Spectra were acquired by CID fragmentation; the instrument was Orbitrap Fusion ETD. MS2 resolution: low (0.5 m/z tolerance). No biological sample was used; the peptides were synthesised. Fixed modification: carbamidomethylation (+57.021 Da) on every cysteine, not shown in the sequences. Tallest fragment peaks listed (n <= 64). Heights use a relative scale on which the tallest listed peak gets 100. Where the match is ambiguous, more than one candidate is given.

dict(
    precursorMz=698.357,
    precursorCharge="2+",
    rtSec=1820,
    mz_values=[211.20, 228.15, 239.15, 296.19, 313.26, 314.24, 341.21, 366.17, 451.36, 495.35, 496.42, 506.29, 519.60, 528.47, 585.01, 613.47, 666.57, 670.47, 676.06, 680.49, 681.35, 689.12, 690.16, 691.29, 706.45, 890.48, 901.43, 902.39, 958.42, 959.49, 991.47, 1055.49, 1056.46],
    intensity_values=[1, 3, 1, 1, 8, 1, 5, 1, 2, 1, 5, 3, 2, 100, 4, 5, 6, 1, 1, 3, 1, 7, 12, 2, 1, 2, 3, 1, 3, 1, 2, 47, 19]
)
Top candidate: GIGLPGPNPSPM[Oxidation]SR
Conf.: 0.99
Chemical formula: C59H98N18O19S
Theoretical neutral mass: 1394.6976 Da
Share of listed intensity explained: 80%
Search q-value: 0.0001
Order taken from the database: G1-I2, P7-S10, P11-R14
Ions assigned: 528.47: y10(2+) | 1055.49: y10 | 1056.46: y10 isotope | 313.26: a4 | 613.47: y12(2+) | 341.21: b4 | 585.01: y11(2+) | 901.43: y8 | 228.15: b3 | 506.29: y4 | 958.42: y9 | 451.36: y8(2+) | 890.48: b10 | 902.39: y8 isotope